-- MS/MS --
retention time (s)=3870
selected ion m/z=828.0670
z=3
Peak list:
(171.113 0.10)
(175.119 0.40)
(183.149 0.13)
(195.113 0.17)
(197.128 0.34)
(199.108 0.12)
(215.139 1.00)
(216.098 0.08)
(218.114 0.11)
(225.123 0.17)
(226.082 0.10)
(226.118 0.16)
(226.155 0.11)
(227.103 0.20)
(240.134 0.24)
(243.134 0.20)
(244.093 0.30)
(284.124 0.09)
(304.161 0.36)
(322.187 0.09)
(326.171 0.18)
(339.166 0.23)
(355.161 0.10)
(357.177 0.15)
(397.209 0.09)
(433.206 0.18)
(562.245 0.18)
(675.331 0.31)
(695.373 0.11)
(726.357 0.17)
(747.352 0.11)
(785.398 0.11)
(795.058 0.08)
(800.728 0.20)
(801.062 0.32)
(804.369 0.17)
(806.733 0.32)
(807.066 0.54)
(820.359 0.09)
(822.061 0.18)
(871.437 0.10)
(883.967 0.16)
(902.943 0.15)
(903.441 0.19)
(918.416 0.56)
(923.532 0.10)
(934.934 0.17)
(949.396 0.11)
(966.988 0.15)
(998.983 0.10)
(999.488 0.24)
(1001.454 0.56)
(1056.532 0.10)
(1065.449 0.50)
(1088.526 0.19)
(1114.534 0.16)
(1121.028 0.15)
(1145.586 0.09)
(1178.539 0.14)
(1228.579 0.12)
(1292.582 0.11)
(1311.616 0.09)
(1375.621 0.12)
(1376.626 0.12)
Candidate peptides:
1. EINEKSTKIM[+15.9949]NIM[+15.9949]NELEEER, very high
Molecular formula: C101H172N28O40S2
Theoretical neutral mass: 2481.1727 Da
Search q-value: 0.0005
Observed mass: 2481.179 Da
Peaks accounted for:
175.119 → y1
215.139 → a2
225.123 → b2-H2O
243.134 → b2
304.161 → y2
339.166 → b3-H2O
357.177 → b3
433.206 → y3
562.245 → y4
675.331 → y5
747.352 → y18^3+
804.369 → y6
806.733 → prec-CH4SO^3+
807.066 → prec-CH4SO^3+ 13C
822.061 → prec-H2O^3+
902.943 → y15-CH4SO^2+
903.441 → y15-CH4SO^2+ 13C
918.416 → y7
934.934 → y15^2+
966.988 → y16-CH4SO^2+
998.983 → y16^2+
1001.454 → y8-CH4SO
1065.449 → y8
1114.534 → y9-CH4SO
1178.539 → y9
1228.579 → y10-CH4SO
1292.582 → y10
1375.621 → y11-CH4SO
1376.626 → y11-CH4SO 13C

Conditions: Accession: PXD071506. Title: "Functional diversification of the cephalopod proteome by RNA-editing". Species in the dataset: Homo sapiens and Doryteuthis pealeii. Proteins were proteolysed with trypsin. These are HCD spectra acquired on Orbitrap Exploris 480.